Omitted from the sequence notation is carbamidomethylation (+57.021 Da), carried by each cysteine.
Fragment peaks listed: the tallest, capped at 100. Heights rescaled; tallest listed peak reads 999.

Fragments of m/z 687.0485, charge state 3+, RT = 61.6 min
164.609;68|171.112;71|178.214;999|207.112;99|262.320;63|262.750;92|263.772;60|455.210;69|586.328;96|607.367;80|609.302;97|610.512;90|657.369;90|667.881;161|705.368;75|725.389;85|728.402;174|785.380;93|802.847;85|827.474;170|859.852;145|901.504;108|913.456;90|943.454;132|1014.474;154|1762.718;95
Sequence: TPQSPTLPPAK[+114.0429]VAAPNLSR (confidence 0.90)
PTMs: a diglycine remnant of ubiquitin on K11
Formula: C90H151N27O28
Protein: Coxsackievirus and adenovirus receptor (CXADR, P78310)
Taxon: Homo sapiens
Stretches of unproven order: T1-L7, P8-K11, P15-R19
Labelled peaks:
586.33  y5
657.37  y6
728.40  y7
827.47  y8
667.88  y12 2+
725.39  b7
171.11  a2

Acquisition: Source species: Homo sapiens. Experimental condition: strain: HEK293T; material: cells; genotype: mysterin ATPase mutant (K2426A/K2775A) overexpression; extract: K-ε-GG ubiquitin remnant peptide enrichment. The enzyme used for digestion was trypsin. Precursors were fragmented using HCD; instrument: Orbitrap Fusion Lumos.